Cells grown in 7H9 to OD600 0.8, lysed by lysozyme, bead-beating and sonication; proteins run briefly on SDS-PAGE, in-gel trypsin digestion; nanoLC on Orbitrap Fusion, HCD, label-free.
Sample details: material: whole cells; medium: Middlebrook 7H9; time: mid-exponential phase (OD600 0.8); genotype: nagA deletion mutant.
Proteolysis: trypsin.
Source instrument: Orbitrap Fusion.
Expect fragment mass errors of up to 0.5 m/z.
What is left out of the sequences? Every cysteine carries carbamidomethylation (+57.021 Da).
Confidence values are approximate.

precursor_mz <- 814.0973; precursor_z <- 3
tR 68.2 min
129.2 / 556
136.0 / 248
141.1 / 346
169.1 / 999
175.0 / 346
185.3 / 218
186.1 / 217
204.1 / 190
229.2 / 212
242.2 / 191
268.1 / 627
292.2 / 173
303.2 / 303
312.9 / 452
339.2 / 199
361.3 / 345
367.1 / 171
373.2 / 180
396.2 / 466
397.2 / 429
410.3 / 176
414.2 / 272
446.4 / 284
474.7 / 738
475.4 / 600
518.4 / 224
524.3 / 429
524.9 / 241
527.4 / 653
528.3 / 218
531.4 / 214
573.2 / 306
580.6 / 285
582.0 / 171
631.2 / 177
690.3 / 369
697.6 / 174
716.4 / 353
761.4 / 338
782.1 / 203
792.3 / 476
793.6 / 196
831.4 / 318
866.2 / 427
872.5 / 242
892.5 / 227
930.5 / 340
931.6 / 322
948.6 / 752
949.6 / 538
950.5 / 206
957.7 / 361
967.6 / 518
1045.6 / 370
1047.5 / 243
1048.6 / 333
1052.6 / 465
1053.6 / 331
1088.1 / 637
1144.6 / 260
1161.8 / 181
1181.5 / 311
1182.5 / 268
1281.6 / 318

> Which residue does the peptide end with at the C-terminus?
Residue: lysine (K).

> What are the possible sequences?
1) RAADLPPAVGVLVEYQAGDADKGK, probability 99%

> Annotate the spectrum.
129.2: a1 or y1-H2O, 136.0: immonium Y, 204.1: y2, 312.9: b6++, 361.3: b7++, 414.2: b4, 446.4: b9++, 518.4: y5, 524.3: b11++, 527.4: b5, 528.3: b5 isotope, 690.3: y7, 697.6: y13++, 761.4: y8, 792.3: b8, 872.5: y9-NH3, 930.5: b10-H2O, 948.6: b10, 949.6: b10 isotope, 957.7: y19++, 1047.5: b11, 1052.6: y10, 1053.6: y10 isotope, 1181.5: y11, 1182.5: y11 isotope

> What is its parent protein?
Elongation factor Ts (tsf, A0QVB9), residues 151 to 174.

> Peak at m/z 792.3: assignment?
m/z 792.3 = b8; the first 8 residues (RAADLPPA), charge 1+.

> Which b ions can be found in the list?
b4, b5, b6, b7, b8, b9, b10 and b11.

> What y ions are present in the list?
y2, y5, y7, y8, y10, y11, y13 and y19.